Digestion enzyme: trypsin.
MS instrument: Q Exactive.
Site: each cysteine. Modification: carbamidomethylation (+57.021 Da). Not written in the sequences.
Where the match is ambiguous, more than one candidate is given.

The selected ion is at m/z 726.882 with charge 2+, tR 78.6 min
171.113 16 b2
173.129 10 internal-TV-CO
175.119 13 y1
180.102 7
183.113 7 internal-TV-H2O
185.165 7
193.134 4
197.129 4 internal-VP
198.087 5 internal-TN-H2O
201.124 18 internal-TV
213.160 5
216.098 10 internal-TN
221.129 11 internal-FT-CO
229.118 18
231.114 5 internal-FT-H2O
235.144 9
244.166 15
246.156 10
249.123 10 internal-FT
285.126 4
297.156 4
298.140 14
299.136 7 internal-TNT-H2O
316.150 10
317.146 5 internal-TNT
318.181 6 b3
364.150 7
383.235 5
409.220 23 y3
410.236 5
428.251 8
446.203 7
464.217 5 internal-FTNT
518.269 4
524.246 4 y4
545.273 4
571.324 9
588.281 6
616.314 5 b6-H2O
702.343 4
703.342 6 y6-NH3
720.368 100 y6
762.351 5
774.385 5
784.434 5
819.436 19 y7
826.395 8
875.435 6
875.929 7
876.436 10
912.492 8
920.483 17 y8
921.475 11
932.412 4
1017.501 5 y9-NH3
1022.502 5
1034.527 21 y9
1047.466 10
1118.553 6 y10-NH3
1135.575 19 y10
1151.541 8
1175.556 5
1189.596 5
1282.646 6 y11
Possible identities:
* AVFTNTVPVDAYR, very strong
Mods: none; Elemental formula: C66H101N17O20; Intensity explained: 58%; Bonds covered: 9 of 12; Order not fixed by the main ion series: A1-V2, P8-V9, A11-Y12